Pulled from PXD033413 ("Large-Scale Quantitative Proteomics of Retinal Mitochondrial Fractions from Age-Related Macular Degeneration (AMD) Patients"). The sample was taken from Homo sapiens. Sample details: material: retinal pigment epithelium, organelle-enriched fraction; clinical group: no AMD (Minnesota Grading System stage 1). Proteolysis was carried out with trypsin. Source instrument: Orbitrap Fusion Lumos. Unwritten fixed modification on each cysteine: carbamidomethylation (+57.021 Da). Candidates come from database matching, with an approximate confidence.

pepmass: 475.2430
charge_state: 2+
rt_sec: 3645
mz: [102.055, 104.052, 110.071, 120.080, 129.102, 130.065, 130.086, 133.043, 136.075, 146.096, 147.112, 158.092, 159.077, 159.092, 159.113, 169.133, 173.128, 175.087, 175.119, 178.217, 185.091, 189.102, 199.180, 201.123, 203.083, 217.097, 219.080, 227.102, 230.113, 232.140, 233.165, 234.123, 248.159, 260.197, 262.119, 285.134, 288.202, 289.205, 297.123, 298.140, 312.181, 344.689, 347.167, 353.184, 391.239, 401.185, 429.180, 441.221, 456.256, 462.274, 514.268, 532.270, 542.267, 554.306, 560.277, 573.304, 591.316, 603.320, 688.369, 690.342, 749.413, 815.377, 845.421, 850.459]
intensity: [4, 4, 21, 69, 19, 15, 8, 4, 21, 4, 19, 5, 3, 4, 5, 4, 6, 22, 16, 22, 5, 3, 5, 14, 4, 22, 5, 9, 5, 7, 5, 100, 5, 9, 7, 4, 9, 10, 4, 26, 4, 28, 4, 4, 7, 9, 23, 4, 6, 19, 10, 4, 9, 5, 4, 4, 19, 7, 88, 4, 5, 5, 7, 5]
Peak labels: {"147.11": "y1 +K", "260.20": "y2 +L", "391.24": "y3 +M", "462.27": "y4 +A", "591.32": "y5 +E", "688.37": "y6 +P", "344.69": "y6++", "262.12": "b2 +NF", "129.10": "y1-H2O", "130.09": "y1-NH3", "573.30": "y5-H2O", "234.12": "a2", "203.08": "internal AM", "227.10": "internal PE", "298.14": "internal PEA", "429.18": "internal PEAM", "542.27": "internal PEAML", "102.06": "imm(E)", "104.05": "imm(M)", "120.08": "imm(F)"}
Rank 1: NFPEAMLK (99%)
Modifications: none | Elemental formula: C43H68N10O12S | Precursor error: -2.6 ppm | Intensity explained: 58% | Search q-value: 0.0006 | Protein: ATP-binding cassette sub-family A member 2 (ABCA2, Q9BZC7) | Precursor neutral mass: 948.471 Da | Order not fixed by the main ion series: N1-F2